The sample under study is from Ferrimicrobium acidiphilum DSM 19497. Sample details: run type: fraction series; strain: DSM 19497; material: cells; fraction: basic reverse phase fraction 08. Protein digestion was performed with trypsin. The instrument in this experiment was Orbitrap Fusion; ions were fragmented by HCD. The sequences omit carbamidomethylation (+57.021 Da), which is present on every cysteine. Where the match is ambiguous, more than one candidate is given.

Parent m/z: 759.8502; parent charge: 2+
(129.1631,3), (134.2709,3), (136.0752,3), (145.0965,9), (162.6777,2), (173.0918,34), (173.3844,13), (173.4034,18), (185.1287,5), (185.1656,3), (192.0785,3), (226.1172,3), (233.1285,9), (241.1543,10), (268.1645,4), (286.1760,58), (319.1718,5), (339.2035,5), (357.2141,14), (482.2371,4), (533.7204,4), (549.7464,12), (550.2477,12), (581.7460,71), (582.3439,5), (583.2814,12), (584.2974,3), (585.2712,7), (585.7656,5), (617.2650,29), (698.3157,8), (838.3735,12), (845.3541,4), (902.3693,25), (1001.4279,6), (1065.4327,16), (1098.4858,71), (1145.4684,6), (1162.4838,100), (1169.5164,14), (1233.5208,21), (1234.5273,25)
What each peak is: 319.1718 (y3 +GSR), 482.2371 (y4 +Y), 583.2814 (y5 +T), 698.3157 (y6 +D), 845.3541 (y7 +M[+15.9949]), 902.3693 (y8 +G), 1065.4327 (y9 +Y), 1162.4838 (y10 +P), 581.7460 (y10++), 1233.5208 (y11 +A), 617.2650 (y11++), 173.0918 (b2 +TA), 286.1760 (b3 +I), 357.2141 (b4 +A), 838.3735 (y8-CH4SO), 1001.4279 (y9-CH4SO), 1098.4858 (y10-CH4SO), 1145.4684 (y10-NH3), 549.7464 (y10-CH4SO++), 1169.5164 (y11-CH4SO), 268.1645 (b3-H2O), 339.2035 (b4-H2O), 145.0965 (a2), 185.1287 (int. AI), 136.0752 (imm(Y)), 550.2477 (y10-CH4SO++ iso1), 1234.5273 (y11 iso1)
Rank 1: TAIAPYGM[+15.9949]DTYGSR
How sure: 0.99
Modifications: oxidation on M8 | Intensity explained: 87% | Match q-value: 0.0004 | From protein: Carbon monoxide dehydrogenase large chain (cutL1, A0A0D8FW69) | Taxon: Ferrimicrobium acidiphilum